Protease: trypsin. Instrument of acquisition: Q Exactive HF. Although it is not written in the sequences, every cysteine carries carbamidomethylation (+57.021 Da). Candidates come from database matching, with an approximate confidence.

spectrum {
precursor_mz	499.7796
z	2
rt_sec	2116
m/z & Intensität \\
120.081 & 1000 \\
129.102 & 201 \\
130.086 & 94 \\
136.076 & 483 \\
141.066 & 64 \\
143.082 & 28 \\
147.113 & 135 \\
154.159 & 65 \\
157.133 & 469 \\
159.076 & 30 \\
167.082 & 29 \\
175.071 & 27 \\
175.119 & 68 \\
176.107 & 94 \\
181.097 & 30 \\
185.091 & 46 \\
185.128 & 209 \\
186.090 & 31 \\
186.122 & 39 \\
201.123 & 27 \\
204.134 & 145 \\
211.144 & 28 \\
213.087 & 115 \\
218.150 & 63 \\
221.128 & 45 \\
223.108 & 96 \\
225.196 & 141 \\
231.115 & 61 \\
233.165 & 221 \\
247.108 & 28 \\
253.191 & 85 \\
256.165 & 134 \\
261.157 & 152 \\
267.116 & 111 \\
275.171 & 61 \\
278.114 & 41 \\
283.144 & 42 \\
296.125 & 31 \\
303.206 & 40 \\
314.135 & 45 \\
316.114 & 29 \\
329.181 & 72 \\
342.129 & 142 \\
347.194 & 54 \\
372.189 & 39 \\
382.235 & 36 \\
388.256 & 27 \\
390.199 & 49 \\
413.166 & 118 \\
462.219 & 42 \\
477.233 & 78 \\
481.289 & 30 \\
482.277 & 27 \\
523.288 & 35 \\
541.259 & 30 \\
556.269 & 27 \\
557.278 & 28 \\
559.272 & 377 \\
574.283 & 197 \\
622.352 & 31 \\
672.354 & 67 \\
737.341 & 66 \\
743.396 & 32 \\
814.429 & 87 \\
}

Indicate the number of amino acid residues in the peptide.
Residue count: 10.

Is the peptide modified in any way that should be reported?
Negative.

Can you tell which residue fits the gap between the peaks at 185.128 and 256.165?
The residue matching the gap of 71.037 is alanine (A), residue mass 71.037.

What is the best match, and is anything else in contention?
AIAALPDEAK
Conf.: very high
Lower-ranked matches: none

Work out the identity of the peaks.
* 129.102 = y1-H2O
* 130.086 = y1-NH3
* 147.113 = y1
* 157.133 = a2
* 185.128 = b2
* 201.123 = y2-NH3
* 218.150 = y2
* 256.165 = b3
* 316.114 = internal DEA
* 329.181 = y3-H2O
* 342.129 = internal PDE
* 347.194 = y3
* 413.166 = internal PDEA
* 462.219 = y4
* 541.259 = y5-H2O
* 559.272 = y5
* 672.354 = y6
* 743.396 = y7
* 814.429 = y8

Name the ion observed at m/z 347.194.
The m/z 347.194 peak is y3, meaning the last 3 residues (EAK), charge 1+.

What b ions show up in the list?
b2 and b3.